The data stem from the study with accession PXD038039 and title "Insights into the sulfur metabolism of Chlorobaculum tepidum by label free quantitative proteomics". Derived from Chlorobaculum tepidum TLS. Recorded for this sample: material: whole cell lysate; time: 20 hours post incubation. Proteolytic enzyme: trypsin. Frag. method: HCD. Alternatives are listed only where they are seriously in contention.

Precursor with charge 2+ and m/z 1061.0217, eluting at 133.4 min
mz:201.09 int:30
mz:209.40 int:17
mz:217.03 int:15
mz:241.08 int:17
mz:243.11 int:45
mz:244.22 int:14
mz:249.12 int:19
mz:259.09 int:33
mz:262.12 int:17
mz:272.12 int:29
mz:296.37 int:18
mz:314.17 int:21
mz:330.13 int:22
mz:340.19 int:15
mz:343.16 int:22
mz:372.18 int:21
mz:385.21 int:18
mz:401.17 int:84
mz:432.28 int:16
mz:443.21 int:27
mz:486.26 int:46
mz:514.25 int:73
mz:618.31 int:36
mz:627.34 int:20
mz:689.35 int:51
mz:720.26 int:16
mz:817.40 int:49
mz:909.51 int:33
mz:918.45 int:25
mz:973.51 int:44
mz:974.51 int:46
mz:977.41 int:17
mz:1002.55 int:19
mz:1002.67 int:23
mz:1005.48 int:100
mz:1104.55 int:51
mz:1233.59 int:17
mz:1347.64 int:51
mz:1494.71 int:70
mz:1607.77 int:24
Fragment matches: internal-AE at 201.09, internal-EE-H2O at 241.08, internal-EE at 259.09, internal-FN at 262.12, b3 at 272.12, internal-AEE at 330.13, internal-NEV at 343.16, internal-EEL at 372.18, b4 at 401.17, internal-AEEL at 443.21, y4-H2O at 486.26, b5 at 514.25, y5 at 618.31, b6 at 627.34, y6 at 689.35, y8 at 817.40, y9 at 918.45, y10 at 1005.48, y11 at 1104.55, y12 at 1233.59, y13 at 1347.64, y14 at 1494.71
Top candidate: AAEELIFNEVSTGAANDIEK (prob. 99%)
PTMs: none | Bond coverage: 12 of 19 | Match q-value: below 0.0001 | Order taken from the database: A1-E3, G13-A14, N16-K20